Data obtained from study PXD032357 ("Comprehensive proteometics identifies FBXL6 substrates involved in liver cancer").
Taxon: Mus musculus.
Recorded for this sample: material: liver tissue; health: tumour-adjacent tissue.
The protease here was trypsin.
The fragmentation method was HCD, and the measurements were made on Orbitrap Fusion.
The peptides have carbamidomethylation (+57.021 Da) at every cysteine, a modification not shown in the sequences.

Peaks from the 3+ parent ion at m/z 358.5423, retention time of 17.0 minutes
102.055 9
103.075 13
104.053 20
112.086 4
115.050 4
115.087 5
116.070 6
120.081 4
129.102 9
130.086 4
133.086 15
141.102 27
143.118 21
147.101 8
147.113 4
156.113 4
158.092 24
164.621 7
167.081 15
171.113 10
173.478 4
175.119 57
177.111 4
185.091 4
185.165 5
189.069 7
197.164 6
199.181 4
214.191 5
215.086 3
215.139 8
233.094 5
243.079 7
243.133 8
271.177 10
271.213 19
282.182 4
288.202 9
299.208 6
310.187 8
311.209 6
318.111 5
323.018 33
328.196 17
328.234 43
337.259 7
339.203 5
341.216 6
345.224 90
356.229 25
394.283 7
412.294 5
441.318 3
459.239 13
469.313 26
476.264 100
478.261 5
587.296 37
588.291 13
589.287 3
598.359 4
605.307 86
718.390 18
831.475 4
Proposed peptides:
#1 K[GG]LLEMGLR, 0.99
Mass error: -1.1 ppm; Matched intensity: 69%; Bonds covered: 7 of 7; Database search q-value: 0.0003; Protein match: Nicotinate phosphoribosyltransferase (Naprt, Q8CC86); Observed mass: 1072.605 Da
Assignments: 476.264: y4 | 345.224: y3 | 605.307: y5 | 175.119: y1 | 328.234: a2 | 587.296: y5-H2O | 469.313: b3 | 356.229: b2 | 158.092: y1-NH3 | 143.118: internal GL-CO | 104.053: M immonium | 718.390: y6 | 328.196: y3-NH3 | 459.239: y4-NH3 | 271.177: y2-NH3 | 171.113: internal GL | 102.055: E immonium | 288.202: y2 | 215.139: internal LE-CO | 243.133: internal LE | 189.069: internal MG | 339.203: b2-NH3 | 318.111: internal EMG | 831.475: y7 | 598.359: b4 | 112.086: R-NH3 immonium | 441.318: a3